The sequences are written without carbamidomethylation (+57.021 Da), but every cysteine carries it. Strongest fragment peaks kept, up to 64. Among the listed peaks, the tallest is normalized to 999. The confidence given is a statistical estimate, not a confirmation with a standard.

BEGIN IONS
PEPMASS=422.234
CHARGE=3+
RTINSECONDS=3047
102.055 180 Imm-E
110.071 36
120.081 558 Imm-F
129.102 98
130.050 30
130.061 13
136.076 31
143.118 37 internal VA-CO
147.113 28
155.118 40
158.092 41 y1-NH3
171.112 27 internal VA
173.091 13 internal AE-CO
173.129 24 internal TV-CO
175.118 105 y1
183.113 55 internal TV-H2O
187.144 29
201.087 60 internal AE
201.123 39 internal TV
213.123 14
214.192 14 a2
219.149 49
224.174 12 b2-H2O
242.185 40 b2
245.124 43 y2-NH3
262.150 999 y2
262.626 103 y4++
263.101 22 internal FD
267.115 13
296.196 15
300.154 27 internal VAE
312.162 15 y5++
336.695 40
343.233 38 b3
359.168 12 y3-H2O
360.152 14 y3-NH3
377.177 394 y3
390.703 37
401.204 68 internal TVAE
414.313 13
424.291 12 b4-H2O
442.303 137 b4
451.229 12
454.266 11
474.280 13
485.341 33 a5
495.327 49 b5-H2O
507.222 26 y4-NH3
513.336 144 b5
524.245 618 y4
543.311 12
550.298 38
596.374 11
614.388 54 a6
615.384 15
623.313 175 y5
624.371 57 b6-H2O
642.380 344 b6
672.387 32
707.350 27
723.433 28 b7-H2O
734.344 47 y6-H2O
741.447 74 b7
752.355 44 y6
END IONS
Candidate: KLTVAEVFDSR, near certain, 99%
Mods: none; Molecular formula: C56H93N15O18; Protein match: Serine/threonine-protein phosphatase (100118015, A0A7M7IWT6); Species: Nasonia vitripennis; Neutral mass: 1263.680 Da; Residues whose order the peaks leave open: K1-L2

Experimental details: In terms of species, the sample is from Nasonia vitripennis. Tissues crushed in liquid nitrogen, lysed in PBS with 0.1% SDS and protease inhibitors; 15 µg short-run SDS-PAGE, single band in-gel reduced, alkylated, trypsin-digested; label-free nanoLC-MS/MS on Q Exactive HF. The digest was prepared with trypsin. Instrument | Q Exactive HF.